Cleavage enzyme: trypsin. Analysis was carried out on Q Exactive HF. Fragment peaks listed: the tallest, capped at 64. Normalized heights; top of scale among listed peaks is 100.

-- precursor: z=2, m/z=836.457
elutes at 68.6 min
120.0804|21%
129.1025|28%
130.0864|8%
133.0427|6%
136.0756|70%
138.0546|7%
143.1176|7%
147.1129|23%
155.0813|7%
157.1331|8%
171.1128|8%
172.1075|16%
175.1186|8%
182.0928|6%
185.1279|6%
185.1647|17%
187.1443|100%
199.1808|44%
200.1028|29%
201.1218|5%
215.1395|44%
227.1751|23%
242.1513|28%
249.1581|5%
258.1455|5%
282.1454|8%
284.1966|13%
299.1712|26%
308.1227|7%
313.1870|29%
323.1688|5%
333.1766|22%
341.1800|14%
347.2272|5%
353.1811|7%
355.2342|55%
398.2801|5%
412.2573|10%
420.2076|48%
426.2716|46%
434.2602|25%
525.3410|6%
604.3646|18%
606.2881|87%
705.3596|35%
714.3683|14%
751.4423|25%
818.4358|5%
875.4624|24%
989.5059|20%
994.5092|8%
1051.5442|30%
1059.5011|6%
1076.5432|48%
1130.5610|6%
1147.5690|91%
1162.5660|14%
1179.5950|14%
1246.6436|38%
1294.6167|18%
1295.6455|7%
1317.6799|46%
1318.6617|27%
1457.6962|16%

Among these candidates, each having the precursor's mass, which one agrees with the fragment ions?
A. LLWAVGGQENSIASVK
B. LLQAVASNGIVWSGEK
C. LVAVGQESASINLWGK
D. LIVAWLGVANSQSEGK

Candidate B: LLQAVASNGIVWSGEK.

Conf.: 99%
Identified fragments: y1+ +K = 147.1129 | y3+ +GE = 333.1766 | y4+ +S = 420.2076 | y5+ +W = 606.2881 | y6+ +V = 705.3596 | y7+ +I = 818.4358 | y8+ +G = 875.4624 | y9+ +N = 989.5059 | y10+ +S = 1076.5432 | y11+ +A = 1147.5690 | y12+ +V = 1246.6436 | y13+ +A = 1317.6799 | b2+ +LL = 227.1751 | b3+ +Q = 355.2342 | b4+ +A = 426.2716 | b5+ +V = 525.3410 | y1-H2O+ = 129.1025 | y1-NH3+ = 130.0864 | y2-H2O+ = 258.1455 | y10-NH3+ = 1059.5011 | y14-H2O++ = 714.3683 | a2+ = 199.1808 | AV-CO internal = 143.1176 | AV internal = 171.1128 | QA-CO internal = 172.1075 | QA internal = 200.1028 | LQ internal = 242.1513 | QAV internal = 299.1712 | LQA internal = 313.1870 | LQAV internal = 412.2573
Further peaks fit a co-eluting peptide: TLYDQGNEFGISSIK/2 at m/z 836.42, with b2+ = 215.1395 | y3+ = 347.2272 | y4+ = 434.2602 | y6+ = 604.3646 | y10+ = 1051.5442 | y11+ = 1179.5950 | y13+ = 1457.6962